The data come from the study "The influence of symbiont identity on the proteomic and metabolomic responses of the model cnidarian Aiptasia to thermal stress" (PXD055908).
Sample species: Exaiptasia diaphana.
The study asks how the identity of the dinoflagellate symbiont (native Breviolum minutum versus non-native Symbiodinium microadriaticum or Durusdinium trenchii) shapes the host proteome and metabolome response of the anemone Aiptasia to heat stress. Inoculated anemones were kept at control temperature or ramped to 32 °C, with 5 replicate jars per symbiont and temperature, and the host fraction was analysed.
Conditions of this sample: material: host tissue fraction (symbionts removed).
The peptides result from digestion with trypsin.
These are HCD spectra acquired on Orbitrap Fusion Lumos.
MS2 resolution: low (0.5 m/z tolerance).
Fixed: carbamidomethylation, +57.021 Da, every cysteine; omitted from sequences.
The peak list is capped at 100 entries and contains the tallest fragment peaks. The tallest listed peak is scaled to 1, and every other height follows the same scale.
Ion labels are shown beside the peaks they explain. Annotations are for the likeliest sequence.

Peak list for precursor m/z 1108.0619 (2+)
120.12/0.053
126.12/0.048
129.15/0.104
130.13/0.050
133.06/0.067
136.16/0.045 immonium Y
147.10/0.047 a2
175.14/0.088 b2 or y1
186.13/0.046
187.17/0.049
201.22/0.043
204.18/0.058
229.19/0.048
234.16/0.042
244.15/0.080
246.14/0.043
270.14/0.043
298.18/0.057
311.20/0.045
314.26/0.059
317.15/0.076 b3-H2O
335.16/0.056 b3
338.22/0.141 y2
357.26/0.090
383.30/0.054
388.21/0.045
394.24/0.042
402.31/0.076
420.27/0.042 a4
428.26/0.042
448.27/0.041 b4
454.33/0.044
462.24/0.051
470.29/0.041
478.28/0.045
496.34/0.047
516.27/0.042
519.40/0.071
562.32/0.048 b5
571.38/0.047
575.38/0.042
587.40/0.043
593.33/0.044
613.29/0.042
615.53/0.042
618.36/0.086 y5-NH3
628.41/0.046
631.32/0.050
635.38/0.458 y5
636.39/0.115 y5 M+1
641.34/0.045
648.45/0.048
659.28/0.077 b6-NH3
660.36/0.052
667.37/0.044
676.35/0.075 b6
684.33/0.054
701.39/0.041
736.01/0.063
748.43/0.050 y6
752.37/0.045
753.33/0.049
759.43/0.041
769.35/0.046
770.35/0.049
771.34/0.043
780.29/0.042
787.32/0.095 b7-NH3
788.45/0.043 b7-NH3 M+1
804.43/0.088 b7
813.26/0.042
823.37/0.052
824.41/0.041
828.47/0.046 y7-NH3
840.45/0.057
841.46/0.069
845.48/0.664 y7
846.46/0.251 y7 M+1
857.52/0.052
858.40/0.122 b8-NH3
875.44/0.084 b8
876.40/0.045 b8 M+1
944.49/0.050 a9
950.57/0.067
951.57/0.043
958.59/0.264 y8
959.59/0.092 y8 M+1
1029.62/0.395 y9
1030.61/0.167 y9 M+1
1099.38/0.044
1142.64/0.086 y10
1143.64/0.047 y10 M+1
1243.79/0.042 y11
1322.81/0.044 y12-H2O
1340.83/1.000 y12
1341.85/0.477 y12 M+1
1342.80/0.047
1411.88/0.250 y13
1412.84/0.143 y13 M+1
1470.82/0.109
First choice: SSCLNNQAPTIALPIPAEYR
Match probability: 99%
Mods: only the fixed ones | Molecular formula: C96H155N27O31S | Theoretical neutral mass: 2214.1103 Da | Error: -0.5 ppm | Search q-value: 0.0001 | From protein: Peptidase M12B domain-containing protein (A0A913XQA4) | Protein positions: 426-445 | Taxon: Exaiptasia diaphana | Order not fixed by the main ion series: S1-C3, P16-E18, Y19-R20